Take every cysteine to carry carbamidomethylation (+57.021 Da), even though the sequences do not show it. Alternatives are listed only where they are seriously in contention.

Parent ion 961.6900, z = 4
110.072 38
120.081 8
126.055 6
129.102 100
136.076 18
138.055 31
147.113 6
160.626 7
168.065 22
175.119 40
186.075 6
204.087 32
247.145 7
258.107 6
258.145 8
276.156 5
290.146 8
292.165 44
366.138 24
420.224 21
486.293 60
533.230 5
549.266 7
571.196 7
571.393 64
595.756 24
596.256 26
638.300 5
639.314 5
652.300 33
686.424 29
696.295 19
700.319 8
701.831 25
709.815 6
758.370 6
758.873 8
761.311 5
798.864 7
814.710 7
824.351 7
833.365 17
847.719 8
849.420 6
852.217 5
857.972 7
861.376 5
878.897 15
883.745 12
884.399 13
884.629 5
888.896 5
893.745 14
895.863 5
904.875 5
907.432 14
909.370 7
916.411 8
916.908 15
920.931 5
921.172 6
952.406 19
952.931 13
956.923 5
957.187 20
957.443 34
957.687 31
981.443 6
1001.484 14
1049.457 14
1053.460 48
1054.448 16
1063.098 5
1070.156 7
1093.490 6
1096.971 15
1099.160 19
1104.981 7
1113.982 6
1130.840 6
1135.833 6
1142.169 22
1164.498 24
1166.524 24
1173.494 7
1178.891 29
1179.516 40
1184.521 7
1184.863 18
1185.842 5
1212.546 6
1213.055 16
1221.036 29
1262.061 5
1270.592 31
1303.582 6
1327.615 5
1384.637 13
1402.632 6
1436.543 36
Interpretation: YKQESSESHNIVITEHEVAQDDHLTQQYNEDR at M+1 (medium); YKQESSESHN[Deamidated]IVITEHEVAQDDHLTQQYNEDR (very low)
Deamidation and a 13C precursor both add about 1 Da.
Source protein: Semenogelin-2 (SEMG2, Q02383)
Position in protein: 546-577
What each peak is for the first candidate: {"H immonium": 110.07, "Y immonium": 136.08, "y1": 175.12, "y2": 290.15, "b2": 292.17, "b3": 420.22, "y4": 533.23, "b4": 549.27, "b10(2+)": 595.76, "b10(2+)+i": 596.26, "b11(2+)": 652.30, "y5": 696.30, "b12(2+)": 701.83, "y11(2+)": 709.82, "b13(2+)": 758.37, "b13(2+)+i": 758.87, "y6": 824.35, "y15(2+)": 916.41, "y15(2+)+i": 916.91, "y7": 952.41, "prec-H2O(4+)": 956.92, "prec-NH3(4+)": 957.19, "prec-NH3(4+)+i": 957.44, "prec-NH3(4+)+2i": 957.69, "y17(2+)": 1049.46, "y8": 1053.46, "y18-H2O(2+)": 1104.98, "y18(2+)": 1113.98, "y19(2+)": 1164.50, "y9": 1166.52, "b10-NH3": 1173.49, "y30(3+)": 1184.52, "y30(3+)+i": 1184.86, "y20-NH3(2+)": 1212.55, "b21(2+)": 1213.06, "y20(2+)": 1221.04, "b22-NH3(2+)": 1262.06, "b22(2+)": 1270.59, "b11": 1303.58, "b12-H2O": 1384.64, "b12": 1402.63}

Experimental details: The specimen is from Homo sapiens. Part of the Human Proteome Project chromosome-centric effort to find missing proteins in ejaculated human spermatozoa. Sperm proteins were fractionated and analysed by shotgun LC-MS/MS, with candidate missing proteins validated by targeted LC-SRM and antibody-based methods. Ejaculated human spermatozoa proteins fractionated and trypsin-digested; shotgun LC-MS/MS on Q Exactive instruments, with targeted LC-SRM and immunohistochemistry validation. Sample conditions: material: ejaculated spermatozoa. Peptides were generated by digestion with trypsin. Fragmented using HCD.